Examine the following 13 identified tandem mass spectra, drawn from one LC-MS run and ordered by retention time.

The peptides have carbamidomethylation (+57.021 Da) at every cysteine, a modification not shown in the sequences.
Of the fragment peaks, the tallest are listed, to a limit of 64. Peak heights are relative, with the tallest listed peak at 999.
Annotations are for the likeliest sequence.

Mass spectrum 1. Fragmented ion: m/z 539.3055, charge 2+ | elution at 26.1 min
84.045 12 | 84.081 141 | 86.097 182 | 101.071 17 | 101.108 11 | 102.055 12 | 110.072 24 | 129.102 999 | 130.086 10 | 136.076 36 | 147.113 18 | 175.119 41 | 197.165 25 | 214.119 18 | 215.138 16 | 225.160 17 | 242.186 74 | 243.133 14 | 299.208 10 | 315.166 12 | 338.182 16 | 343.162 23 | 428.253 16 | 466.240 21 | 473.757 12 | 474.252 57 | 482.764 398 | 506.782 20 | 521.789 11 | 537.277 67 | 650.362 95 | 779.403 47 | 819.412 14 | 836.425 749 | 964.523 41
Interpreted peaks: 175.119 = y1 +R | 338.182 = y2 +Y | 466.240 = y3 +Q | 537.277 = y4 +A | 650.362 = y5 +L | 779.403 = y6 +E | 836.425 = y7 +G | 964.523 = y8 +K | 482.764 = y8(2+) | 242.186 = b2 +IK | 299.208 = b3 +G | 428.253 = b4 +E | 473.757 = y8-18(2+) | 474.252 = y8-17(2+) | 225.160 = b2-17 | 215.138 = int EL-28 | 243.133 = int EL | 315.166 = int KGE | 84.045 = immonium E-18 | 84.081 = immonium K-17 | 86.097 = immonium L/I | 101.071 = immonium Q | 101.108 = immonium K | 102.055 = immonium E | 136.076 = immonium Y
Match: IKGELAQYR (confidence 99%)
Neutral mass: 1076.596 Da

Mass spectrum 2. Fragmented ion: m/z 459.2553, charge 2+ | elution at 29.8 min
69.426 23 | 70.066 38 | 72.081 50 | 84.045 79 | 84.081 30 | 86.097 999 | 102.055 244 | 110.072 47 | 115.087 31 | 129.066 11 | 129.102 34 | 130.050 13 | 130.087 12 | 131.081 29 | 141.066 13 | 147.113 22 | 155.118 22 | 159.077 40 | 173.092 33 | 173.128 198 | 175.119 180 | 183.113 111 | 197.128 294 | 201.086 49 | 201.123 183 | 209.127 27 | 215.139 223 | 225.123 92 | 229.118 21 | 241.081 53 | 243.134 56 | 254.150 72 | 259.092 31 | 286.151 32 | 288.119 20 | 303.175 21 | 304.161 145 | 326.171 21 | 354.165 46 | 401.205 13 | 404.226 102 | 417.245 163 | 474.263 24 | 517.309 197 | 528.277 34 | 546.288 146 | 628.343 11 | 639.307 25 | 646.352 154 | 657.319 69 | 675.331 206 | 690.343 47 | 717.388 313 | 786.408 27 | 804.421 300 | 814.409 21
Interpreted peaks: 175.119 = y1 +R | 303.175 = y2 +Q | 404.226 = y3 +T | 517.309 = y4 +L | 646.352 = y5 +E | 717.388 = y6 +A | 804.421 = y7 +S | 201.123 = b2 +LS | 401.205 = b4 +AE | 286.151 = y2-17 | 628.343 = y5-18 | 786.408 = y7-18 | 183.113 = b2-18 | 254.150 = b3-18 | 173.128 = a2 | 131.081 = int SA-28 | 141.066 = int SA-18 | 159.077 = int SA | 173.092 = int AE-28 | 197.128 = int LT-18 | 201.086 = int AE | 215.139 = int LT | 225.123 = int EL-18 | 243.134 = int EL | 288.119 = int SAE | 84.045 = immonium E-18 | 86.097 = immonium L/I | 102.055 = immonium E
Match: LSAELTQR (confidence 99%)
Neutral mass: 916.496 Da

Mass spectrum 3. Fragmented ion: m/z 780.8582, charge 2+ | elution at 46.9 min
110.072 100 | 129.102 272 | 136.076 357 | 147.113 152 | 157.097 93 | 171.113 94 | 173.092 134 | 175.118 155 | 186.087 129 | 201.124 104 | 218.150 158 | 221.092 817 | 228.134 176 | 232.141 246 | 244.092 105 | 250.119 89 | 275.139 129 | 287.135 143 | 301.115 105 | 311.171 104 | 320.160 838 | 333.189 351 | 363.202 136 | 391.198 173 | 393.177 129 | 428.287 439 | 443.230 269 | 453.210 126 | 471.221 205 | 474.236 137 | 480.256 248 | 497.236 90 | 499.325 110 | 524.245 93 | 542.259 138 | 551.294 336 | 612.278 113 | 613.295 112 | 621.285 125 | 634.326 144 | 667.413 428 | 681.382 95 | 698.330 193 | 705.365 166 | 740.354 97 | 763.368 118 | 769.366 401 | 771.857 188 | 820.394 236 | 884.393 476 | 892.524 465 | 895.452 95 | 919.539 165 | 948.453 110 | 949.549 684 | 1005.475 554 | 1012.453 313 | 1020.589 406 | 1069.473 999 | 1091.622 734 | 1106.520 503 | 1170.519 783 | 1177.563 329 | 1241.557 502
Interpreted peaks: 175.118 = y1 +R | 232.141 = y2 +G | 333.189 = y3 +T | 480.256 = y4 +F | 551.294 = y5 +A | 698.330 = y6 +M(ox) | 769.366 = y7 +A | 884.393 = y8 +D | 1012.453 = y9 +Q | 1069.473 = y10 +G | 1170.519 = y11 +T | 1241.557 = y12 +A | 621.285 = y12(2+) | 221.092 = b2 +YG | 320.160 = b3 +V | 391.198 = b4 +A | 705.365 = y7-64 | 820.394 = y8-64 | 948.453 = y9-64 | 1005.475 = y10-64 | 1106.520 = y11-64 | 1177.563 = y12-64 | 612.278 = y12-18(2+) | 474.236 = b5-18 | 363.202 = a4 | 771.857 = p-18(2+) | 129.102 = int GV-28 | 157.097 = int GV | 171.113 = int VA | 173.092 = int AT | 186.087 = int GQ | 228.134 = int GVA | 244.092 = int QD | 287.135 = int TGQ | 301.115 = int GQD | 136.076 = immonium Y
Match: YGVATGQDAM(ox)AFTGR (confidence 99%)
Neutral mass: 1559.702 Da

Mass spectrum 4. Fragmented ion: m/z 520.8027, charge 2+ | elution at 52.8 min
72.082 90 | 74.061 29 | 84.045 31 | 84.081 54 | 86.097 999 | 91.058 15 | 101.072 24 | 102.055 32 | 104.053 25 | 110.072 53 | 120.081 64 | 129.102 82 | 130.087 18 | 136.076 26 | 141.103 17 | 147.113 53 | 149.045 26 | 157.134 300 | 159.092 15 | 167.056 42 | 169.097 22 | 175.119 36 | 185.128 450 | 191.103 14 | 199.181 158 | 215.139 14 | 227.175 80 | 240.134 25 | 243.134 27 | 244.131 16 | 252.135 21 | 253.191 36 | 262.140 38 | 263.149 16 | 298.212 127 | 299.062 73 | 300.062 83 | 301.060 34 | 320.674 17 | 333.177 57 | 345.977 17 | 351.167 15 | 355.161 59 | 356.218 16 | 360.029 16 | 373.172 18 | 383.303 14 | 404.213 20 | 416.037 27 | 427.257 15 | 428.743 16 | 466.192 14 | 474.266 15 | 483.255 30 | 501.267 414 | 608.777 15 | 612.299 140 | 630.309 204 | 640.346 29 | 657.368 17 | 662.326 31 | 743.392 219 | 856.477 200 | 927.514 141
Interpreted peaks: 147.113 = y1 +K | 262.140 = y2 +D | 333.177 = y3 +A | 404.213 = y4 +A | 501.267 = y5 +P | 630.309 = y6 +E | 743.392 = y7 +I | 856.477 = y8 +L | 428.743 = y8(2+) | 927.514 = y9 +A | 185.128 = b2 +IA | 298.212 = b3 +L | 129.102 = y1-18 | 130.087 = y1-17 | 244.131 = y2-18 | 483.255 = y5-18 | 612.299 = y6-18 | 157.134 = a2 | 141.103 = int PA-28 | 169.097 = int PA | 199.181 = int LI-28 | 215.139 = int IE-28 | 227.175 = int LI | 240.134 = int PAA | 243.134 = int IE | 355.161 = int PAAD | 356.218 = int LIE | 427.257 = int ALIE | 84.045 = immonium E-18 | 84.081 = immonium K-17 | 86.097 = immonium L/I | 102.055 = immonium E
Match: IALIEPAADK (confidence 99%)
Neutral mass: 1039.591 Da

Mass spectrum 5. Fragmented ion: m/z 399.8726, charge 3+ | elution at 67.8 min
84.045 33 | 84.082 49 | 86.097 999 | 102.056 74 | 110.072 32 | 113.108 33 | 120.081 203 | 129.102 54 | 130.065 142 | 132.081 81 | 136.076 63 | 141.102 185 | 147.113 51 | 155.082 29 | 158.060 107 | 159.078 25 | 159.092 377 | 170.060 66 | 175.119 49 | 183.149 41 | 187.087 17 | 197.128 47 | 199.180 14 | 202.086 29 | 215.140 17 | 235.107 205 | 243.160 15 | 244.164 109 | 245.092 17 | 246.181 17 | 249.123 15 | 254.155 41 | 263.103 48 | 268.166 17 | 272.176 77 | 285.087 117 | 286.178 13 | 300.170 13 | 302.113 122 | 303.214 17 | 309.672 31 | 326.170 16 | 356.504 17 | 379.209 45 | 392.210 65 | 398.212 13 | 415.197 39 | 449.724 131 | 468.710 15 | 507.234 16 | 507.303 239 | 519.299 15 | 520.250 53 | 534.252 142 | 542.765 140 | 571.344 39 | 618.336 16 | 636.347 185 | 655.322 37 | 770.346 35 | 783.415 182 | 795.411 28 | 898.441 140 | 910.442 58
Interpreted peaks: 147.113 = y1 +K | 303.214 = y2 +R | 507.303 = y4 +GF | 254.155 = y4(2+) | 636.347 = y5 +E | 783.415 = y6 +F | 392.210 = y6(2+) | 898.441 = y7 +D | 449.724 = y7(2+) | 542.765 = y8(2+) +W | 300.170 = b2 +IW | 415.197 = b3 +D | 129.102 = y1-18 | 618.336 = y5-18 | 309.672 = y5-18(2+) | 534.252 = y8-17(2+) | 272.176 = a2 | 235.107 = int DF-28 | 263.103 = int DF | 302.113 = int WD | 84.045 = immonium E-18 | 84.082 = immonium K-17 | 86.097 = immonium L/I | 102.056 = immonium E | 120.081 = immonium F | 159.092 = immonium W
Match: IWDFEGFRK (confidence 99%)
Neutral mass: 1196.596 Da

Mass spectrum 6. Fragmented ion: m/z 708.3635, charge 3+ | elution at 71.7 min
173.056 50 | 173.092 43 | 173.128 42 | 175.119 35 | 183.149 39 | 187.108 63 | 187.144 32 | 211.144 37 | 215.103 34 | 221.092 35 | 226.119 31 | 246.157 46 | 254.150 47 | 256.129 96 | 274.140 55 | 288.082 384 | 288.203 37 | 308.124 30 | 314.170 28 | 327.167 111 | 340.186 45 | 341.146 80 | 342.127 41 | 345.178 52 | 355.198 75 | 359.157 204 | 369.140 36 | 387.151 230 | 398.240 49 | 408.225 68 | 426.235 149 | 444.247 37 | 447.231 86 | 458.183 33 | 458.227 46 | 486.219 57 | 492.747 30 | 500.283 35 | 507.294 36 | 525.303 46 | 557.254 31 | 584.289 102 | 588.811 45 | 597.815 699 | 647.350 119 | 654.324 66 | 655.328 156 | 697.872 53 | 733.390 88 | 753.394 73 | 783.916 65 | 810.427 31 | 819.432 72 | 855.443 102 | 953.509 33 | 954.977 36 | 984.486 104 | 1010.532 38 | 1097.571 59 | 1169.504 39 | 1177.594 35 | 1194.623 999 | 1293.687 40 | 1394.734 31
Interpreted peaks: 175.119 = y1 +R | 246.157 = y2 +A | 447.231 = y5 +GGS | 584.289 = y6 +H | 655.328 = y7 +A | 855.443 = y9 +TV | 984.486 = y10 +E | 492.747 = y10(2+) | 1097.571 = y11 +L | 1194.623 = y12 +P | 597.815 = y12(2+) | 1293.687 = y13 +V | 647.350 = y13(2+) | 1394.734 = y14 +T | 697.872 = y14(2+) | 733.390 = y15(2+) +A | 783.916 = y16(2+) +T | 819.432 = y17(2+) +A | 173.056 = b2 +GD | 288.082 = b3 +D | 387.151 = b4 +V | 486.219 = b5 +V | 557.254 = b6 +A | 1177.594 = y12-17 | 588.811 = y12-18(2+) | 810.427 = y17-18(2+) | 369.140 = b4-18 | 359.157 = a4 | 458.227 = a5 | 173.092 = int AT | 183.149 = int PL-28 | 187.108 = int DV-28 | 211.144 = int PL | 215.103 = int DV | 256.129 = int TAT-18 | 274.140 = int TAT | 314.170 = int DVV | 340.186 = int PLE | 345.178 = int ATAT
Match: GDDVVATATVPLETVAHGGSAR (confidence 99%)
Neutral mass: 2122.069 Da

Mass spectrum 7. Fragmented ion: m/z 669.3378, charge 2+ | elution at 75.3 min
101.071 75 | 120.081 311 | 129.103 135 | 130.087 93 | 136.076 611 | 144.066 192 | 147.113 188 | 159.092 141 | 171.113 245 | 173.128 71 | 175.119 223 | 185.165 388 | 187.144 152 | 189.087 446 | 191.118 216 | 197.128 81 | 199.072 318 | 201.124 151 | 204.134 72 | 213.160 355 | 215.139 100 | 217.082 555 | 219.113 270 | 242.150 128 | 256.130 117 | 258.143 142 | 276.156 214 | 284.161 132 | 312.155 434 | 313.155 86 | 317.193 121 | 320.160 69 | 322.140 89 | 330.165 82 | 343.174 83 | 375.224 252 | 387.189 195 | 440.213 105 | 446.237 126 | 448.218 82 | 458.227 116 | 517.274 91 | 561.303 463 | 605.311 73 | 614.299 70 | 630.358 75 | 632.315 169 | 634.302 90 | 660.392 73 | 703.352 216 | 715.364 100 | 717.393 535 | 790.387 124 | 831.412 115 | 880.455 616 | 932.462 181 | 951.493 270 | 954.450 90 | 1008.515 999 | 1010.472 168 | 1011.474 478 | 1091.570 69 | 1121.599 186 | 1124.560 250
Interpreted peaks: 147.113 = y1 +K | 276.156 = y2 +E | 375.224 = y3 +V | 561.303 = y4 +W | 717.393 = y6 +GV | 880.455 = y7 +Y | 951.493 = y8 +A | 1008.515 = y9 +G | 1121.599 = y10 +L | 217.082 = b2 +DT | 330.165 = b3 +L | 387.189 = b4 +G | 458.227 = b5 +A | 129.103 = y1-18 | 130.087 = y1-17 | 258.143 = y2-18 | 199.072 = b2-18 | 312.155 = b3-18 | 440.213 = b5-18 | 189.087 = a2 | 171.113 = int LG | 187.144 = int TL-28 | 197.128 = int TL-18 | 215.139 = int TL | 242.150 = int LGA | 320.160 = int YGV | 343.174 = int GVW | 136.076 = immonium Y | 159.092 = immonium W
Match: DTLGAYGVWVEK (confidence 99%)
Neutral mass: 1336.661 Da

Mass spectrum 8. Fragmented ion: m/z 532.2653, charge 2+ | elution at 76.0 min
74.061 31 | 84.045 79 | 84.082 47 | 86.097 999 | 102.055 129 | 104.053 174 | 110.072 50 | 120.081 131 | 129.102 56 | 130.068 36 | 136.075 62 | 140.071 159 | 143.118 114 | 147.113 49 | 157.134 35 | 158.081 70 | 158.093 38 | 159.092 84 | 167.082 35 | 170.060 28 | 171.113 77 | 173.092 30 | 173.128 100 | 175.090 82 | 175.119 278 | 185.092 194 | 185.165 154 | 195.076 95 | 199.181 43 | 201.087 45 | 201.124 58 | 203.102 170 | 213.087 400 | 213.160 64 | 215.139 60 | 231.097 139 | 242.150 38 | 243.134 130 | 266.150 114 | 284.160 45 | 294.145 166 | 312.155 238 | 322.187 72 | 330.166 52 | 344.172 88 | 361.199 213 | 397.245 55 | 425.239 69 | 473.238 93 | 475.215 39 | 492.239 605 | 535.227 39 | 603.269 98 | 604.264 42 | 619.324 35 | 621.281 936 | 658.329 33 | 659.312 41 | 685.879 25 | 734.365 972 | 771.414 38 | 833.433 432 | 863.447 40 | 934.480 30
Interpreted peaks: 175.119 = y1 +R | 361.199 = y2 +W | 492.239 = y3 +M | 621.281 = y4 +E | 734.365 = y5 +L | 833.433 = y6 +V | 934.480 = y7 +T | 231.097 = b2 +ET | 330.166 = b3 +V | 158.093 = y1-17 | 344.172 = y2-17 | 475.215 = y3-17 | 603.269 = y4-18 | 213.087 = b2-18 | 312.155 = b3-18 | 425.239 = b4-18 | 102.055 = a1 | 203.102 = a2 | 173.128 = int TV-28 | 185.165 = int VL-28 | 201.124 = int TV | 213.160 = int VL | 215.139 = int LE-28 | 243.134 = int LE | 74.061 = immonium T | 84.045 = immonium E-18 | 86.097 = immonium L/I | 104.053 = immonium M | 159.092 = immonium W
Match: ETVLEMWR (confidence 99%)
Neutral mass: 1062.516 Da

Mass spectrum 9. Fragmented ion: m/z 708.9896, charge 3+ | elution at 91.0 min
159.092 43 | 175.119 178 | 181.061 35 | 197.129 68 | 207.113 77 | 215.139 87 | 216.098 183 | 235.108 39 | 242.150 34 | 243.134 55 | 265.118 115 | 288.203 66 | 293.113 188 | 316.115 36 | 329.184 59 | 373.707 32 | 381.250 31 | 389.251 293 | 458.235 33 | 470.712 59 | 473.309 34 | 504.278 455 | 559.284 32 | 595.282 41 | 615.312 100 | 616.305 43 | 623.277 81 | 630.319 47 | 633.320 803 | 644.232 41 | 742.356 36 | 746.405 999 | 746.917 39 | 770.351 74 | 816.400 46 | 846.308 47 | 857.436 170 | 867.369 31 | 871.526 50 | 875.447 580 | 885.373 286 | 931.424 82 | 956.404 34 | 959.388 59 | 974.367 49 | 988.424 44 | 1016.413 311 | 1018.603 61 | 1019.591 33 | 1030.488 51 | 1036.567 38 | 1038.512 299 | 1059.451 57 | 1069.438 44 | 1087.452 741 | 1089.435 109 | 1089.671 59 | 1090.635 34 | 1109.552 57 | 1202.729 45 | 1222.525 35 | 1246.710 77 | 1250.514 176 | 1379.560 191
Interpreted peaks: 175.119 = y1 +R | 288.203 = y2 +L | 389.251 = y3 +T | 504.278 = y4 +D | 633.320 = y5 +E | 746.405 = y6 +L | 373.707 = y6(2+) | 875.447 = y7 +E | 1038.512 = y8 +Y | 1109.552 = y9 +A | 242.150 = b3 +GAI | 623.277 = b6 +EDH | 770.351 = b7 +F | 885.373 = b8 +D | 1016.413 = b9 +M | 1087.452 = b10 +A | 1250.514 = b11 +Y | 1379.560 = b12 +E | 615.312 = y5-18 | 857.436 = y7-18 | 867.369 = b8-18 | 1069.438 = b10-18 | 595.282 = a6 | 742.356 = a7 | 988.424 = a9 | 1059.451 = a10 | 1222.525 = a11 | 197.129 = int TL-18 | 207.113 = int AY-28 | 215.139 = int TL | 235.108 = int AY | 243.134 = int IE | 265.118 = int YE-28 | 293.113 = int YE
Match: GAIEDHFDMAYELEDTLR (confidence 99%)
Neutral mass: 2123.947 Da
Probably co-isolated: WSLVDWATPEGR, 2+, precursor 708.85. Ions: 458.235 = y4 | 559.284 = y5 | 630.319 = y6 | 816.400 = y7 | 931.424 = y8

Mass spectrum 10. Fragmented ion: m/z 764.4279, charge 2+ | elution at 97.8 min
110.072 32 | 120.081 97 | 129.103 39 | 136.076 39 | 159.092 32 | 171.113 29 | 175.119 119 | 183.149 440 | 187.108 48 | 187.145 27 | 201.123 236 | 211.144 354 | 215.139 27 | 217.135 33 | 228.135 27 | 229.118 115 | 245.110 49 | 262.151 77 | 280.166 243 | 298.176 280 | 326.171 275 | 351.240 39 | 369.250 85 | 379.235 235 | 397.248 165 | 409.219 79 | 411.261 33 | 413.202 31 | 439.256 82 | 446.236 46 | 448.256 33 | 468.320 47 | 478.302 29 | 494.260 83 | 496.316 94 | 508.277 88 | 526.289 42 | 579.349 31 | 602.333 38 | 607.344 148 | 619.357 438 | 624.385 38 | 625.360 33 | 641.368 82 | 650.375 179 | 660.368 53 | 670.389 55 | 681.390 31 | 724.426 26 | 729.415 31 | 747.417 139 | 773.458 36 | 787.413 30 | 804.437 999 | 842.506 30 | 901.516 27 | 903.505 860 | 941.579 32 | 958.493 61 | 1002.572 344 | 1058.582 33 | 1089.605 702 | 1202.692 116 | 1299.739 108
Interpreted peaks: 175.119 = y1 +R | 262.151 = y2 +S | 409.219 = y3 +F | 619.357 = y5 +PI | 747.417 = y6 +Q | 804.437 = y7 +G | 903.505 = y8 +V | 1002.572 = y9 +V | 1089.605 = y10 +S | 1202.692 = y11 +L | 1299.739 = y12 +P | 650.375 = y12(2+) | 229.118 = b2 +DL | 326.171 = b3 +P | 439.256 = b4 +L | 526.289 = b5 +S | 625.360 = b6 +V | 724.426 = b7 +V | 602.333 = y5-17 | 787.413 = y7-17 | 641.368 = y12-18(2+) | 508.277 = b5-18 | 607.344 = b6-18 | 201.123 = a2 | 298.176 = a3 | 411.261 = a4 | 183.149 = int LP-28 | 187.108 = int SV | 211.144 = int LP | 397.248 = int PLSV | 496.316 = int PLSVV | 120.081 = immonium F
Match: DLPLSVVGQPIFSR (confidence 99%)
Neutral mass: 1526.841 Da

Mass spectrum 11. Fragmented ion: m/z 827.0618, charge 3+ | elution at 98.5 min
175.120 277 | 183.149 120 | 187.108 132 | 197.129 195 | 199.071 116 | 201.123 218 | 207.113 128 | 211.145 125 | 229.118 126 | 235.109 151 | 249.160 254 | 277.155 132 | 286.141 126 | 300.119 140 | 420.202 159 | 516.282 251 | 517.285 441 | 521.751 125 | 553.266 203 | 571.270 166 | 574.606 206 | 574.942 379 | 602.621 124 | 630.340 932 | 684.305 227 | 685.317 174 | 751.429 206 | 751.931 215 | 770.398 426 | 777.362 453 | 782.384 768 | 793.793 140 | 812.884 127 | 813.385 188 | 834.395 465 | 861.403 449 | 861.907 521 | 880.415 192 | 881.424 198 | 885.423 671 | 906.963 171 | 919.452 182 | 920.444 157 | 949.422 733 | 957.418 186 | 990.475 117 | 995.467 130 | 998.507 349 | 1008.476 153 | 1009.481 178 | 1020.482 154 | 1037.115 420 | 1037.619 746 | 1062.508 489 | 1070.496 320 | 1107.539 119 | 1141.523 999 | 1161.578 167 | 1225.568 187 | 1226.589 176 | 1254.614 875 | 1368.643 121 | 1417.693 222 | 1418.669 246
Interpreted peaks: 175.120 = y1 +R | 420.202 = y3 +NM | 630.340 = y5 +PL | 777.362 = y6 +M(ox) | 834.395 = y7 +G | 949.422 = y8 +D | 1062.508 = y9 +L | 1225.568 = y10 +Y | 684.305 = b6 | 957.418 = b9 +GTD | 1070.496 = b10 +L | 1141.523 = b11 +A | 571.270 = b11(2+) | 1254.614 = b12 +L | 1417.693 = b13 +Y | 770.398 = y7-64 | 885.423 = y8-64 | 998.507 = y9-64 | 1161.578 = y10-64 | 861.403 = y15-17(2+) | 286.141 = int LDG | 861.907 = y15-17(2+) isotope
Match: GFNLDHGTDLALYLDGM(ox)PLNMR (confidence 99%)
Neutral mass: 2478.164 Da

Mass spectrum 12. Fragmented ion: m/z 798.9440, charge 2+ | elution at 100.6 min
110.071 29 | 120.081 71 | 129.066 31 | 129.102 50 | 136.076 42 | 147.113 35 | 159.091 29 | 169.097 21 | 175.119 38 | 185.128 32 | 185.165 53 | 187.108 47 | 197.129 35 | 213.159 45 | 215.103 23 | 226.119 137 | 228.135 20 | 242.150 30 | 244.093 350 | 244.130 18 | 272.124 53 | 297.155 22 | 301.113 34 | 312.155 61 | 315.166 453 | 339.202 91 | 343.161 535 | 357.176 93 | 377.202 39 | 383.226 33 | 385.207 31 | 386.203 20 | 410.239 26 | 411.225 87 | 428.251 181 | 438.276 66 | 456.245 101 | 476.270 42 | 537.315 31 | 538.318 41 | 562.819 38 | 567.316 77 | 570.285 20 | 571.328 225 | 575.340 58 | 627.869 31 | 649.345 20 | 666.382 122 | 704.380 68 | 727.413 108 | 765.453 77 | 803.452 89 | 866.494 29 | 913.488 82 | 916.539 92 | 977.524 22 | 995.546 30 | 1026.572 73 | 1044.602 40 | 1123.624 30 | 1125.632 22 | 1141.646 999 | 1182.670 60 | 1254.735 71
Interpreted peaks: 147.113 = y1 +K | 377.202 = y3 +TE | 476.270 = y4 +V | 575.340 = y5 +V | 704.380 = y6 +E | 803.452 = y7 +V | 916.539 = y8 +I | 1044.602 = y9 +Q | 1141.646 = y10 +P | 571.328 = y10(2+) | 1254.735 = y11 +I | 627.869 = y11(2+) | 129.066 = b2 +AG | 244.093 = b3 +D | 343.161 = b4 +V | 456.245 = b5 +I | 129.102 = y1-18 | 562.819 = y10-17(2+) | 315.166 = a4 | 428.251 = a5 | 185.165 = int VI-28 | 187.108 = int DV-28 | 213.159 = int VI | 215.103 = int DV | 226.119 = int PQ | 242.150 = int QI | 272.124 = int GDV | 339.202 = int IPQ | 385.207 = int GDVI | 567.316 = int PQIVE | 666.382 = int PQIVEV
Match: AGDVIPQIVEVVTEK (confidence 99%)
Neutral mass: 1595.873 Da

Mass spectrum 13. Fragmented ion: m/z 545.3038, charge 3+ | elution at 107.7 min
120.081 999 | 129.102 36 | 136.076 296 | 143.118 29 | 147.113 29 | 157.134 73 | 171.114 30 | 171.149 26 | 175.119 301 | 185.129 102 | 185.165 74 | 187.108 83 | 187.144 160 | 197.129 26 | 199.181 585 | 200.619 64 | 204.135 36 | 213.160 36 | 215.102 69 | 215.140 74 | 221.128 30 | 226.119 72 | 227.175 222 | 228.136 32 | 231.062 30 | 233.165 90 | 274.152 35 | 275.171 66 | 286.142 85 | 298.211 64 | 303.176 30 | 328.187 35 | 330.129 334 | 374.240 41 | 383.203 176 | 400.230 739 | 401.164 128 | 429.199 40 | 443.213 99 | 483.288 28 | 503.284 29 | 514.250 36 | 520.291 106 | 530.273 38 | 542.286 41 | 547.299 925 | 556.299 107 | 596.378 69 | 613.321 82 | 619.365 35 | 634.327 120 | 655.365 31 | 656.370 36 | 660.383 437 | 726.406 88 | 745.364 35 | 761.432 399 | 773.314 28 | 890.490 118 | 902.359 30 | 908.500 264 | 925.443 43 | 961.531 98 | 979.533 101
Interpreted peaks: 147.113 = y1 +K | 204.135 = y2 +G | 275.171 = y3 +A | 374.240 = y4 +V | 503.284 = y5 +E | 634.327 = y6 +M | 925.443 = y8 +YQ | 185.129 = b2 +LA | 298.211 = b3 +I | 596.378 = b6 +VQA | 129.102 = y1-18 | 187.108 = y2-17 | 745.364 = y7-17 | 157.134 = a2 | 136.076 = immonium Y
Match: LAIVQALYQMEVAGK (confidence 90%)
Neutral mass: 1632.890 Da

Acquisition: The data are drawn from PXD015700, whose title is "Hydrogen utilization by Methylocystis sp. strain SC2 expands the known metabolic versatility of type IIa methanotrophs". This sample is of Methylocystis hydrogenophila origin. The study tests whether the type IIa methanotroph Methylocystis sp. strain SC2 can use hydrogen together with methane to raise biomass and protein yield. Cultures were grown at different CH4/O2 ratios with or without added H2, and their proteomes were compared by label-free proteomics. Sample conditions: strain: SC2; material: cells. Proteins were cut into peptides with trypsin. Instrument used: Q Exactive.